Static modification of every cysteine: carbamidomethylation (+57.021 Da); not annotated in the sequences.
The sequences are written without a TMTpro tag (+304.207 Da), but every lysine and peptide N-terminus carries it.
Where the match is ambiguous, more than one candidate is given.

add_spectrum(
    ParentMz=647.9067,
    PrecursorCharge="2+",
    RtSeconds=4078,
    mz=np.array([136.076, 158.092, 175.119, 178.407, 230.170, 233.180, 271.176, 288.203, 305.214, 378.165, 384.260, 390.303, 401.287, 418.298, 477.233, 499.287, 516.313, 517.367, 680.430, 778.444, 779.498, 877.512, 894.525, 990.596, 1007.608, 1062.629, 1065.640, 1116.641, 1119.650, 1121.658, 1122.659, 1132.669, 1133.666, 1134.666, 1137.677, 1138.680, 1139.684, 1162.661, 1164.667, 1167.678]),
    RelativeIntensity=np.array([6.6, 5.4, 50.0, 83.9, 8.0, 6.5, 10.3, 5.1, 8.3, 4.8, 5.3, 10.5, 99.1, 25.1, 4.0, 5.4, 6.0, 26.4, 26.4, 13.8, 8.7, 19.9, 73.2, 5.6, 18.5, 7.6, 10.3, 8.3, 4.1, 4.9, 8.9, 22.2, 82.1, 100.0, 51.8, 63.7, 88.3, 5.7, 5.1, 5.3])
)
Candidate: LVYVDLLR 0.99
Chemical formula: C55[13C]7H104N12[15N]2O15
Calculated monoisotopic mass: 1293.7981 Da
Mass error: +0.6 ppm
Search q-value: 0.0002
Species: Homo sapiens
Precursor neutral mass: 1293.799 Da
Residues the ladder does not order: none
Peaks accounted for:
175.119  y1
288.203  y2
401.287  y3
516.313  y4
778.444  y6
877.512  y7
418.298  b1
517.367  b2
680.430  b3
779.498  b4
894.525  b5
1007.608  b6
158.092  y1-NH3
271.176  y2-NH3
384.260  y3-NH3
499.287  y4-NH3
390.303  a1
378.165  internal YVD
477.233  internal VYVD
136.076  imm Y
305.214  intact tag

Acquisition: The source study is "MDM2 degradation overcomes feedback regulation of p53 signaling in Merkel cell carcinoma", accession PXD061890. The sample was prepared from Homo sapiens. Digestion enzyme: trypsin. Recorded with HCD fragmentation (instrument: Orbitrap Fusion Lumos).